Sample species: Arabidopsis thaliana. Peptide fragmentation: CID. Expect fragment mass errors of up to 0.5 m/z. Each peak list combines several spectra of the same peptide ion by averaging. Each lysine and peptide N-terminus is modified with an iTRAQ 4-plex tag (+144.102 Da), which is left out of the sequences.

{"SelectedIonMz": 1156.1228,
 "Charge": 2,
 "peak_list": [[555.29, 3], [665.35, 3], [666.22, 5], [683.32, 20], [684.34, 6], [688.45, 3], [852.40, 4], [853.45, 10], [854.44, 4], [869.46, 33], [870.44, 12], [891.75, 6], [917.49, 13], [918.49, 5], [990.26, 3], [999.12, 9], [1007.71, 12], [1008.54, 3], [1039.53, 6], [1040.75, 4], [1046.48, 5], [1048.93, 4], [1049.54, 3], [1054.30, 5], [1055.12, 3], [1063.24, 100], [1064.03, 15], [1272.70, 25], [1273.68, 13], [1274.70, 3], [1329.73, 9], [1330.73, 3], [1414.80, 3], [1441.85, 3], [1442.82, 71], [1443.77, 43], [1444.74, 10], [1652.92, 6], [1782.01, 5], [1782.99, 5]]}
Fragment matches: 869.46 -> y8, 1039.53 -> y10, 688.45 -> b4, 917.49 -> b7, 1046.48 -> b8, 1272.70 -> b10, 1329.73 -> b11, 665.35 -> b11++, 1442.82 -> b12, 1652.92 -> b14, 1782.01 -> b15, 999.12 -> b17++, 1063.24 -> b18++, 852.40 -> y8-NH3, 1414.80 -> a12, 870.44 -> y8 M+1, 918.49 -> b7 M+1, 1273.68 -> b10 M+1, 1330.73 -> b11 M+1, 1443.77 -> b12 M+1, 1782.99 -> b15 M+1
Possible identities:
1) KAEAGGDELLGLPLESQQPA (99%)
Organism: Arabidopsis thaliana